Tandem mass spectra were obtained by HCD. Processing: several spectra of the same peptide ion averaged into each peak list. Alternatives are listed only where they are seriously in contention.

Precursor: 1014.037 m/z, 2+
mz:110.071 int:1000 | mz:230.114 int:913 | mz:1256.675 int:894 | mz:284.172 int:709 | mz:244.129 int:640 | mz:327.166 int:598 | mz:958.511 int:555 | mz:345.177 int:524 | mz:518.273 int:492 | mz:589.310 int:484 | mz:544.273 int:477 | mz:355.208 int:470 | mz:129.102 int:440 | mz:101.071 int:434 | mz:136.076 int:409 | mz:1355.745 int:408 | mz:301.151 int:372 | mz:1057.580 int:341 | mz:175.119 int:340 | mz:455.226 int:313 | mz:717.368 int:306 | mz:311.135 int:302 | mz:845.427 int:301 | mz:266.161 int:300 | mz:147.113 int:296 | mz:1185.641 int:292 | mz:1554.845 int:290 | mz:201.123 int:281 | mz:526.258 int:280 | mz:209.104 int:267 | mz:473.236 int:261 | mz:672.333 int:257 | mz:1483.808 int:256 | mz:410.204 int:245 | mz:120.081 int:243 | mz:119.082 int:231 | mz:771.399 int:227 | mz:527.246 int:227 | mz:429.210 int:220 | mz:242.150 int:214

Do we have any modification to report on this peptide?
No, none.

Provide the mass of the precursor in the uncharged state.
With 1.00728 as the proton mass, (m/z − 1.00728) × 2 = 2026.059 Da.

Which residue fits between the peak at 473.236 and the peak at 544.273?
Gap 71.037: alanine (A), residue mass 71.037.

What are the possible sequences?
SGVTQAQVAQVLQQAYAHK - 0.99

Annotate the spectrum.
101.071 (Imm-Q), 110.071 (Imm-H), 129.102 (y1-H2O), 136.076 (Imm-Y), 147.113 (y1), 201.123 (int VT), 209.104 (int AH), 230.114 (int TQ), 242.150 (int LQ), 244.129 (b3), 266.161 (y2-H2O), 284.172 (y2), 301.151 (int TQA), 327.166 (b4-H2O), 345.177 (b4), 355.208 (y3), 429.210 (int TQAQ), 455.226 (b5-H2O), 473.236 (b5), 518.273 (y4), 526.258 (b6-H2O), 527.246 (b6-NH3), 544.273 (b6), 589.310 (y5), 672.333 (b7), 717.368 (y6), 771.399 (b8), 845.427 (y7), 958.511 (y8), 1057.580 (y9), 1185.641 (y10), 1256.675 (y11), 1355.745 (y12), 1483.808 (y13), 1554.845 (y14)

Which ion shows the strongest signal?
Ion Imm-H is the peak at m/z 110.071: the immonium ion of histidine.

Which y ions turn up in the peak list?
y1, y2, y3, y4, y5, y6, y7, y8, y9, y10, y11, y12, y13 and y14.